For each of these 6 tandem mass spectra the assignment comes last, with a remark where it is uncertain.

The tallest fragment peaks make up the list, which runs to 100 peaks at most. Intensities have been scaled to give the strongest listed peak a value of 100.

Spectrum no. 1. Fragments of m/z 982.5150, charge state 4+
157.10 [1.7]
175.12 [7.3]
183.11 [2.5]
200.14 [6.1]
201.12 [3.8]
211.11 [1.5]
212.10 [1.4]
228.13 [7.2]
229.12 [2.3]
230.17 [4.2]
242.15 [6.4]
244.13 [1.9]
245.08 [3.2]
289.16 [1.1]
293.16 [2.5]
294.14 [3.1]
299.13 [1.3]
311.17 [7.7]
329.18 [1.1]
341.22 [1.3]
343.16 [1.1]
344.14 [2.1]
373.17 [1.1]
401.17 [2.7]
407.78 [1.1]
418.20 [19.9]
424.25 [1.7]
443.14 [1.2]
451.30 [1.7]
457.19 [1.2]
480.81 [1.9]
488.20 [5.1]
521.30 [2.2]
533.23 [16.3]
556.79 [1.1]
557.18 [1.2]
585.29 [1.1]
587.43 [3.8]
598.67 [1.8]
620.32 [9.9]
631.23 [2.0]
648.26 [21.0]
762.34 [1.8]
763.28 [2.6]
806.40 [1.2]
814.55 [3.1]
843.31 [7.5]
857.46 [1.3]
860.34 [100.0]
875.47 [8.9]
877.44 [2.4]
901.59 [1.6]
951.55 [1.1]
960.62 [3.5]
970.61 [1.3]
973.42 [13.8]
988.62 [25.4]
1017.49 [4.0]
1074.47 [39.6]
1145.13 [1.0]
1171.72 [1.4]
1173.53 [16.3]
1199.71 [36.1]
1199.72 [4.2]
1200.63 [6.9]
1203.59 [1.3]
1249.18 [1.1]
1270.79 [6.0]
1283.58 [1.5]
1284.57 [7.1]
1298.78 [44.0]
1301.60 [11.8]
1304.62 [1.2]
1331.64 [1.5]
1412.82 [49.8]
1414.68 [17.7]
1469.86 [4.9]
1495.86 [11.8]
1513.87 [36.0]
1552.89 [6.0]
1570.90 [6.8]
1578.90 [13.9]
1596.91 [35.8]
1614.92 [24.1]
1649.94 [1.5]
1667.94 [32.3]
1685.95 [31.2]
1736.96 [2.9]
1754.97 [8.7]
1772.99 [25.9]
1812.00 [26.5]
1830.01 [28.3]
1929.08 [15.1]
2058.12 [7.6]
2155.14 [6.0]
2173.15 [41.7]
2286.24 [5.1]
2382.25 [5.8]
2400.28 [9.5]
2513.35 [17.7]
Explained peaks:
y1: 175.12
y3: 418.20
y4: 533.23
y5: 648.26
y6: 763.28
y7: 860.34
y8: 973.42
y9: 1074.47
y10: 1173.53
y11: 1301.60
y12: 1414.68
b1: 587.43
b3: 814.55
b3^2+: 407.78
b4: 901.59
b4^2+: 451.30
b5: 988.62
b7: 1199.71
b8: 1298.78
b9: 1412.82
b10: 1513.87
b11: 1614.92
b12: 1685.95
b13: 1772.99
b14: 1830.01
b15: 1929.08
b16: 2058.12
b17: 2173.15
b18: 2286.24
b19: 2400.28
b19^2+: 1200.63
b20: 2513.35
y5-NH3: 631.23
y7-NH3: 843.31
y11-H2O: 1283.58
y11-NH3: 1284.57
b5-H2O: 970.61
b10-H2O: 1495.86
b11-H2O: 1596.91
b12-H2O: 1667.94
b13-H2O: 1754.97
b14-H2O: 1812.00
b17-H2O: 2155.14
b19-H2O: 2382.25
a5: 960.62
a7: 1171.72
a8: 1270.79
int(GV): 157.10
int(VT-H2O): 183.11
int(IN-CO): 200.14
int(VT): 201.12
int(VE-H2O): 211.11
int(PN): 212.10
int(IN): 228.13
int(VE): 229.12
int(IQ): 242.15
int(SGV): 244.13
int(ED): 245.08
int(SPN): 299.13
int(PNV): 311.17
int(QVT): 329.18
int(LNI): 341.22
int(DLN): 343.16
int(VED): 344.14
int(SGVE): 373.17
int(GVED): 401.17
int(PDDD): 443.14
int(PDDDN): 557.18
tag ion: 230.17
Match: (tmt)-K(tmt)INSSPNVNTTASGVEDLNIIQVTIPDDDNER, confident, 99%
Chemical formula: C160[13C]8H278N44[15N]2O61 | Precursor neutral mass: 3926.031 Da

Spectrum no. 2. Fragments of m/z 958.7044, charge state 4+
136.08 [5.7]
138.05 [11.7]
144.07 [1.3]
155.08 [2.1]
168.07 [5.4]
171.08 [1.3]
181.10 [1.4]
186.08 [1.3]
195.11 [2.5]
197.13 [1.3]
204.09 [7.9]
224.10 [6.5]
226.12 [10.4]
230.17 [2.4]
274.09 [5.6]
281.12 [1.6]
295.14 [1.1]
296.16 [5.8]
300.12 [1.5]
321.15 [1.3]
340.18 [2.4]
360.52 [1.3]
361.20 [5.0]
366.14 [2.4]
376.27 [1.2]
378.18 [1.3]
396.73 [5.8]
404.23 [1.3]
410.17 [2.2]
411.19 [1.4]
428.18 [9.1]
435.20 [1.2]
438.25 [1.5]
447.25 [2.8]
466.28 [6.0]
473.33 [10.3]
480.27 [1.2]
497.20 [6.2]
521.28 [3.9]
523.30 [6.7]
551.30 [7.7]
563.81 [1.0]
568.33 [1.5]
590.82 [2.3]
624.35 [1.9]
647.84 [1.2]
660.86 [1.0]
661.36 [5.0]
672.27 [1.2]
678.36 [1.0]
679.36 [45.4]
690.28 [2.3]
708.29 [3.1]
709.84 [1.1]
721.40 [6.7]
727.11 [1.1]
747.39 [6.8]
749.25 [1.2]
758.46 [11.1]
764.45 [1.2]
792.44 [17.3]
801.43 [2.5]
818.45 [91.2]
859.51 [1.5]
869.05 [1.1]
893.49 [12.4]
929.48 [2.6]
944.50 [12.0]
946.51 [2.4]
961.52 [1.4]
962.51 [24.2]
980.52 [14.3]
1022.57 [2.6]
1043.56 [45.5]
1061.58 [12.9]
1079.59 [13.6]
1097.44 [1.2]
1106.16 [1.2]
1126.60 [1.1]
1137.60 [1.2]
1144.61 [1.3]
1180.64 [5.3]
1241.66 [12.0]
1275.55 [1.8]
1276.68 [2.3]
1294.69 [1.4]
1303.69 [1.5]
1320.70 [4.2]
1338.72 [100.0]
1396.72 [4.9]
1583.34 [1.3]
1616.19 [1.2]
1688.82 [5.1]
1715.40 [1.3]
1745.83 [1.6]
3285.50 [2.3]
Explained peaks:
y4: 466.28
y5: 523.30
y6: 624.35
y7: 721.40
y7^2+: 361.20
y8: 818.45
y9: 946.51
y10: 1043.56
y11: 1144.61
y12: 1241.66
y13: 1338.72
b2: 404.23
b3: 551.30
b4: 679.36
b5: 792.44
b6: 893.49
b7: 980.52
b8: 1079.59
b9: 1180.64
b11: 1396.72
b13: 1688.82
b14: 1745.83
y8-NH3: 801.43
y9-NH3: 929.48
y11-H2O: 1126.60
y11-H2O^2+: 563.81
y13-H2O: 1320.70
y13-H2O^2+: 660.86
b7-H2O: 962.51
b8-H2O: 1061.58
a5: 764.45
int(GP): 155.08
int(PP): 195.11
int(PQ): 226.12
int(PPT): 296.16
int(SDP): 300.12
int(DPPT): 411.19
int(PGASD): 428.18
imm. Y: 136.08
tag ion: 230.17
Match: (tmt)-SSFQITSVTTDYEGPGS(ph)PGASDPPTPQPPTGPPPR, leaning, 75% / (tmt)-SSFQITSVTTDYEGPGSPGAS(ph)DPPTPQPPTGPPPR, doubtful, 20%
The site of the modification is ambiguous.
Precursor neutral mass: 3830.788 Da

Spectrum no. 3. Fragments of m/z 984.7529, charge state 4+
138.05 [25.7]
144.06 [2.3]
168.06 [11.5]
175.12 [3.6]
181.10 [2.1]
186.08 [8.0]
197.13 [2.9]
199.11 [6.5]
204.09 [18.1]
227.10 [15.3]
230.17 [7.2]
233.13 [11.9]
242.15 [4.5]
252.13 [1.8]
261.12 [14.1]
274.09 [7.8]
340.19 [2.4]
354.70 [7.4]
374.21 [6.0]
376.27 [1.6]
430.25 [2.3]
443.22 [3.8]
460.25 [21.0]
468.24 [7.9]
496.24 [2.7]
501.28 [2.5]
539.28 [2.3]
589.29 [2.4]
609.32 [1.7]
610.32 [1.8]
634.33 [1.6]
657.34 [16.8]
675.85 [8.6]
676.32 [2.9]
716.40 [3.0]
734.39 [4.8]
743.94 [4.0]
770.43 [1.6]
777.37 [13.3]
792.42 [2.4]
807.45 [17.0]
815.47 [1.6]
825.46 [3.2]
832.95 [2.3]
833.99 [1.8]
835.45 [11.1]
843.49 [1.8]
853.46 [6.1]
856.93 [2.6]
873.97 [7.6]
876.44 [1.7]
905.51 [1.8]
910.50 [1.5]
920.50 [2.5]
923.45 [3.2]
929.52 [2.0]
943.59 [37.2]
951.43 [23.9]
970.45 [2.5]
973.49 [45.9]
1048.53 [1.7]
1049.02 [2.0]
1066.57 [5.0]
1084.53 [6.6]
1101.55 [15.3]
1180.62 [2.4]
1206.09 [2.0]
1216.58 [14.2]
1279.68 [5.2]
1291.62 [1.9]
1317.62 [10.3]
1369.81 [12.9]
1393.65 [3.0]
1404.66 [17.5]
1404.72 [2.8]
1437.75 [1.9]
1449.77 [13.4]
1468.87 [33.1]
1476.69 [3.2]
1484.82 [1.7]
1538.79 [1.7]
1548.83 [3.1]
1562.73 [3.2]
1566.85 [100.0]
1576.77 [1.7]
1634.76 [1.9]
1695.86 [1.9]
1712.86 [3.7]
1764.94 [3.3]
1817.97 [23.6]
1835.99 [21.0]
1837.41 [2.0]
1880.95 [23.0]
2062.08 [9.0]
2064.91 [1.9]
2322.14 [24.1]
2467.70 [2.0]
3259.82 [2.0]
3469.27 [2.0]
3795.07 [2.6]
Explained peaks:
y1: 175.12
y4: 460.25
y5: 589.29
y6: 676.32
y7: 777.37
y8: 876.44
y9: 973.49
y10: 1101.55
y11: 1216.58
y12: 1317.62
y13: 1404.66
y15: 1562.73
b7^2+: 634.33
b9^2+: 734.39
b10: 1566.85
b12: 1764.94
b13: 1835.99
b15: 2062.08
y4-NH3: 443.22
y10-NH3: 1084.53
b5-H3PO4: 943.59
b8-H2O^2+: 675.85
b9-H3PO4: 1369.81
b9-H2O: 1449.77
b10-H3PO4: 1468.87
b10-H2O: 1548.83
b12-H3PO4^2+: 833.99
b12-H2O^2+: 873.97
b13-H2O: 1817.97
int(PT-H2O): 181.10
int(VP): 197.13
int(PT): 199.11
int(PE): 227.10
int(LQ): 242.15
int(PEL): 340.19
int(PELQ): 468.24
int(PTAPE): 496.24
int(K(tmt)T(ph)): 539.28
int(PTAPEL): 609.32
tag ion: 230.17
Match: (tmt)-SSVK(tmt)T(ph)PETVVPTAPELQASASTDQPVTSEPTSR, leaning, 70% / (tmt)-SS(ph)VK(tmt)TPETVVPTAPELQASASTDQPVTSEPTSR, doubtful, 15% / (tmt)-S(ph)SVK(tmt)TPETVVPTAPELQASASTDQPVTSEPTSR, doubtful, 10%
The site of the modification is ambiguous.
Precursor neutral mass: 3934.982 Da

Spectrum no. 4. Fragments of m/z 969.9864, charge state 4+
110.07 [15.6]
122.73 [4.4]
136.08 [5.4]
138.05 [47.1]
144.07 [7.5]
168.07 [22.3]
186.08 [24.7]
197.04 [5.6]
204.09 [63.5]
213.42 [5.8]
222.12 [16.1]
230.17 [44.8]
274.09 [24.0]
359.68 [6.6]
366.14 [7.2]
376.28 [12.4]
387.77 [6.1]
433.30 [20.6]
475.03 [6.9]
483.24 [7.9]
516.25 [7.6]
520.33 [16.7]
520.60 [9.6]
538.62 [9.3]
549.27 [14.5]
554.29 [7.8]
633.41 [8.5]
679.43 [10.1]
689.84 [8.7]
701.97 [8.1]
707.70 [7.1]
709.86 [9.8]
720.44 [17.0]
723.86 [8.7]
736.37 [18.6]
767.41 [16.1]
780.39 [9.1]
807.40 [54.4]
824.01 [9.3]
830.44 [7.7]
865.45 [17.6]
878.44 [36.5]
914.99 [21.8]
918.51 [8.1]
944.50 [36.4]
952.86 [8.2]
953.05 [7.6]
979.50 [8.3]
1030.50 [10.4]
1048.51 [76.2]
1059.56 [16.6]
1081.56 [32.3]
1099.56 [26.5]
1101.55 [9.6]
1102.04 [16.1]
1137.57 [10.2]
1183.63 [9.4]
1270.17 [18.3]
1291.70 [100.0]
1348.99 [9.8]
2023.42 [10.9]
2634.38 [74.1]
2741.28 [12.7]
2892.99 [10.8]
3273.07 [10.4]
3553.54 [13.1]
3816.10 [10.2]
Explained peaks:
y1: 376.28
y6: 944.50
y7: 1081.56
y9: 1291.70
y17^2+: 1059.56
y23: 2634.38
b6: 736.37
b7: 807.40
b8: 878.44
y20-NH3^2+: 1183.63
b10-H3PO4: 1048.51
int(PPAPAD): 549.27
imm. H: 110.07
imm. Y: 136.08
tag ion: 230.17
Match: (tmt)-SSSSSAAAST(ph)PPPGPPAPADPLGYLPLHGGYQYK(tmt), leaning, 70% / (tmt)-SSSSSAAASTPPPGPPAPADPLGY(ph)LPLHGGYQYK(tmt), doubtful, 20%
The site of the modification is ambiguous.
Precursor neutral mass: 3875.916 Da

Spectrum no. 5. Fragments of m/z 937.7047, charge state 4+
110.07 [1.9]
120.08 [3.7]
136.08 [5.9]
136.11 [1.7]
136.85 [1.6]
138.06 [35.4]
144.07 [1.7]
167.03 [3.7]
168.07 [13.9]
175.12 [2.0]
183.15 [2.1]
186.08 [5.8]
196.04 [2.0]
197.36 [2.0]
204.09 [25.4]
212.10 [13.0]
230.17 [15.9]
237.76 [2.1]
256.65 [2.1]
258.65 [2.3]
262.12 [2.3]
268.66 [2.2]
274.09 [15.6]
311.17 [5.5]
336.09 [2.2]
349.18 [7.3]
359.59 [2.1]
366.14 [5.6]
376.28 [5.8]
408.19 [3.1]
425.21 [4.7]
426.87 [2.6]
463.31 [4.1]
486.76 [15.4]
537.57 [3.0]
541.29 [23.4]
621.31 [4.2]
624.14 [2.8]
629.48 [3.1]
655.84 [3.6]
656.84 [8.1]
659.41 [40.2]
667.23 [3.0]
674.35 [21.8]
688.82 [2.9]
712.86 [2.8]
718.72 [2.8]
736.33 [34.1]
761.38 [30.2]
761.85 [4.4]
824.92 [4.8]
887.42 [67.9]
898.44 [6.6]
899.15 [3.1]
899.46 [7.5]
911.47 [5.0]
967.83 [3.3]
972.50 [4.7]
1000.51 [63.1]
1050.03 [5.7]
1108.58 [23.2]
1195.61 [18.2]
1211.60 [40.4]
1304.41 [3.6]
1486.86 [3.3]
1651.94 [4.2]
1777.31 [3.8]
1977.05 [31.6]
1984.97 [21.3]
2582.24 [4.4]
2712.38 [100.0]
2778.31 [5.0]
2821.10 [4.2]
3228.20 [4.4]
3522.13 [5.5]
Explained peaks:
y1: 175.12
y3: 349.18
y6: 674.35
y8: 898.44
y10: 1108.58
y11: 1195.61
y19: 1984.97
b3: 541.29
b5: 761.38
b12^2+: 761.85
b7-H3PO4: 887.42
b8-H3PO4: 1000.51
b10-H3PO4: 1211.60
b11-H3PO4^2+: 655.84
b12-H3PO4^2+: 712.86
int(PN): 212.10
int(PNV): 311.17
int(PNVN): 425.21
imm. H: 110.07
imm. F: 120.08
imm. Y: 136.08
tag ion: 230.17
Match: (tmt)-SSHYGGS(ph)LPNVNQIGSGLAEFQSPLHSPLDSSR, fairly confident, 90%
Chemical formula: C156[13C]4H249N45[15N]O56P | Precursor neutral mass: 3746.790 Da

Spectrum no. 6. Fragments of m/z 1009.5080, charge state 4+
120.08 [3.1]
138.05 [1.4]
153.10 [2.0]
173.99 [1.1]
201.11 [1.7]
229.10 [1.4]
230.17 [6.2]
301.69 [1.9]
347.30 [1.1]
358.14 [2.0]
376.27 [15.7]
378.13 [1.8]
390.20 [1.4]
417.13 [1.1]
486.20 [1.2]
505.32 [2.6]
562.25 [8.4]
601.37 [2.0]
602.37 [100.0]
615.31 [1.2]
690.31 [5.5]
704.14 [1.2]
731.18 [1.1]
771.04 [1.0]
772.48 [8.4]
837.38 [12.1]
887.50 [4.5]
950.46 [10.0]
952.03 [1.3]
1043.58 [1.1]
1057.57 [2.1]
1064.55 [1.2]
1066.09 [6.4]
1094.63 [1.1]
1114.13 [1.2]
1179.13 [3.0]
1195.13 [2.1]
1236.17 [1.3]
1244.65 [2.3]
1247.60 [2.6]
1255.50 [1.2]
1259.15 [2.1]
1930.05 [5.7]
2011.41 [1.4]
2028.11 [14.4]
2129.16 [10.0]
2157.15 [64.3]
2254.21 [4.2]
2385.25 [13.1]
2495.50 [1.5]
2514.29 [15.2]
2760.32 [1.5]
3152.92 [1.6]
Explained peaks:
y1: 376.27
y2: 505.32
y3: 602.37
y3^2+: 301.69
y5: 772.48
y6: 887.50
b1: 390.20
b3: 562.25
b5: 690.31
b6: 837.38
b7: 950.46
b17: 2028.11
b18: 2157.15
b19: 2254.21
b20: 2385.25
b21: 2514.29
a18: 2129.16
int(PM-CO): 201.11
int(PM): 229.10
int(EPM): 358.14
int(FDD): 378.13
int(DEDG): 417.13
int(PMEQ): 486.20
imm. F: 120.08
tag ion: 230.17
Match: (tmt)-C(cam)GDGAFLLTTTPRPVIVEPMEQFDDEDGLPEK(tmt), fairly confident, 90%
Chemical formula: C172[13C]8H282N40[15N]2O58S2 | Precursor neutral mass: 4034.003 Da

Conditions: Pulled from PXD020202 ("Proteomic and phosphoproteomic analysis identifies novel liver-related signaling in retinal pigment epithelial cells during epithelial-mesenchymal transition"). The analysed material came from Homo sapiens. The study examines early signaling and protein abundance changes during epithelial-mesenchymal transition of human induced pluripotent stem cell-derived retinal pigment epithelium monolayers. EMT was induced by enzymatic dissociation or by co-treatment with TGF-beta and TNF-alpha, and the proteome and phosphoproteome were measured at 1 hour and 12 hours. Ten samples were multiplexed with TMT 10-plex. Digest: trypsin. Acquisition was done on Q Exactive. Where isotope peaks gave a fragment's charge, it was converted to its singly charged m/z.